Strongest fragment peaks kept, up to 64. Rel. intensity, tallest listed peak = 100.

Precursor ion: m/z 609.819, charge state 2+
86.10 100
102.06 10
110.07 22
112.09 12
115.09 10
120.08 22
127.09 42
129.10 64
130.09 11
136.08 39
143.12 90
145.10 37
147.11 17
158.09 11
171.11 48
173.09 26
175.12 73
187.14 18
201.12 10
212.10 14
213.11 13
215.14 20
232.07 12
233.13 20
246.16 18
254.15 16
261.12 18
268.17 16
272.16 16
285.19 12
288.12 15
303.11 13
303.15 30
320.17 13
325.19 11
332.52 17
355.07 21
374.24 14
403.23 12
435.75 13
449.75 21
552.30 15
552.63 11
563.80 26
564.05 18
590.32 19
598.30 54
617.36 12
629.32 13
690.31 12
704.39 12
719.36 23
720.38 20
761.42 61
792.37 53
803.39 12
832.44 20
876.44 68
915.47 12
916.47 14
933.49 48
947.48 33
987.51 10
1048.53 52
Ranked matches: {"AVTADGSTILDR": 0.99}
Formula: C50H87N15O20
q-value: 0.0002
Protein match: COP9 signalosome complex subunit 4 (DPMN_027047, A0A9D4LSC8)
Neutral mass: 1217.623 Da
Order not fixed by the main ion series: A1-V2, T8-I9, L10-D11
Matched peaks:
86.10 100 imm L/I
102.06 10 unknown
110.07 22 unknown
112.09 12 imm R-NH3
115.09 10 unknown
120.08 22 unknown
127.09 42 unknown
129.10 64 unknown
130.09 11 unknown
136.08 39 unknown
143.12 90 a2
145.10 37 unknown
147.11 17 unknown
158.09 11 y1-NH3
171.11 48 b2
173.09 26 unknown
175.12 73 y1
187.14 18 unknown
201.12 10 unknown
212.10 14 unknown
213.11 13 unknown
215.14 20 unknown
232.07 12 unknown
233.13 20 unknown
246.16 18 unknown
254.15 16 b3-H2O
261.12 18 unknown
268.17 16 unknown
272.16 16 b3
285.19 12 unknown
288.12 15 TAD internal
303.11 13 unknown
303.15 30 unknown
320.17 13 unknown
325.19 11 b4-H2O
332.52 17 unknown
355.07 21 unknown
374.24 14 unknown
403.23 12 y3
435.75 13 unknown
449.75 21 unknown
552.30 15 unknown
552.63 11 unknown
563.80 26 unknown
564.05 18 unknown
590.32 19 unknown
598.30 54 unknown
617.36 12 y5
629.32 13 unknown
690.31 12 unknown
704.39 12 y6
719.36 23 unknown
720.38 20 unknown
761.42 61 y7
792.37 53 unknown
803.39 12 unknown
832.44 20 unknown
876.44 68 y8
915.47 12 unknown
916.47 14 unknown
933.49 48 unknown
947.48 33 y9
987.51 10 unknown
1048.53 52 y10

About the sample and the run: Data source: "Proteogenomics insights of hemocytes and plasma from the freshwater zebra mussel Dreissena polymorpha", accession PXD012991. The specimen is from Dreissena polymorpha. The enzyme used for digestion was trypsin. Spectrometer: Q Exactive.